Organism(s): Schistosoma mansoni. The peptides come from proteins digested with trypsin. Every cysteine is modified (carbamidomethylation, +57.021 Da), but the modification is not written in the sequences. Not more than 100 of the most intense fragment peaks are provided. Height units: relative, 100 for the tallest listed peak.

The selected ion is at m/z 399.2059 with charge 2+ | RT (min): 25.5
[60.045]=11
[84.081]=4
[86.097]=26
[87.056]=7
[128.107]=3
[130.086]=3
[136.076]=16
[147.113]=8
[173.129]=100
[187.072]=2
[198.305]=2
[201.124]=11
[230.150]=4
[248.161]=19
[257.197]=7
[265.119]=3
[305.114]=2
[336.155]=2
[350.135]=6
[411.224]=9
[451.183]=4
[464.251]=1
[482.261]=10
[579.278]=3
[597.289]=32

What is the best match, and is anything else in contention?
SLDAYTK (prob. 0.99)

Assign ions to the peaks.
173.13,a2+
597.29,y5+
86.10,L/I immonium
248.16,y2+
136.08,Y immonium
60.05,a1+
201.12,b2+
482.26,y4+
411.22,y3+
147.11,y1+
350.14,int(DAY)
230.15,y2-H2O+
84.08,K-NH3 immonium
451.18,int(DAYT)
265.12,int(YT)
579.28,y5-H2O+
130.09,y1-NH3+
187.07,int(DA)
336.16,int(AYT)
464.25,y4-H2O+

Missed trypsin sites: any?
None were missed.

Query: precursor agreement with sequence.
Against the calculated m/z of 399.2056, the error is +0.7 ppm.

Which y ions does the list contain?
y1, y2, y3, y4 and y5.